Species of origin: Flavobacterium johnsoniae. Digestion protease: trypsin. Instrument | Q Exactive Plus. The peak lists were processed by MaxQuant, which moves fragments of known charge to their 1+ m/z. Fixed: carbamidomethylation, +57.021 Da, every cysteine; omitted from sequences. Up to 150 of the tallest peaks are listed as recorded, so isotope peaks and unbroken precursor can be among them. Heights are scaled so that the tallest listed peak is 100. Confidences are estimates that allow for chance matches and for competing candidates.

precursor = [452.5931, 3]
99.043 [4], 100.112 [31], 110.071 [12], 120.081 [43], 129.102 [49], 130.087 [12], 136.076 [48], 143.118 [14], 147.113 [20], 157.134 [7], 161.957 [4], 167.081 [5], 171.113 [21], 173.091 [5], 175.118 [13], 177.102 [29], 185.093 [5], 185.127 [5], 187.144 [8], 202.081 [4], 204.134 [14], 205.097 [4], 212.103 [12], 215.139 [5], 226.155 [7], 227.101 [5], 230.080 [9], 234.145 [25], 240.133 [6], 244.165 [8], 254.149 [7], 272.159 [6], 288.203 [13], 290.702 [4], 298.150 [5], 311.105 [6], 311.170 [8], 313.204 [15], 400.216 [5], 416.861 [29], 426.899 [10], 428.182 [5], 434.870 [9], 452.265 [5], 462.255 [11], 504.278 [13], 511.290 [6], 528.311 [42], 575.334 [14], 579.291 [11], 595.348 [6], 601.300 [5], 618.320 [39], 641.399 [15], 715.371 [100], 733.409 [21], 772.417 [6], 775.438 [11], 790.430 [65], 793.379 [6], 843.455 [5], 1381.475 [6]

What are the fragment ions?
[(175.118, "y1 +R"), (288.203, "y2 +L"), (504.278, "y4 +SE"), (618.320, "y5 +N"), (715.371, "y6 +P"), (528.311, "b5"), (641.399, "b6 +L"), (400.216, "y3-NH3"), (601.300, "y5-NH3"), (240.133, "b2-NH3"), (120.081, "b2-H2O 2+"), (511.290, "b5-NH3"), (254.149, "internal TGI-H2O"), (272.159, "internal TGI")]

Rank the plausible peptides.
KQTGILPNSELR
How sure: 99%

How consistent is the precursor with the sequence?
The theoretical m/z is 452.5929, which gives an error of +0.4 ppm.

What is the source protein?
SusC-like TonB-dependent receptor (Fjoh_0403, A5FMY7), residues 386 to 397.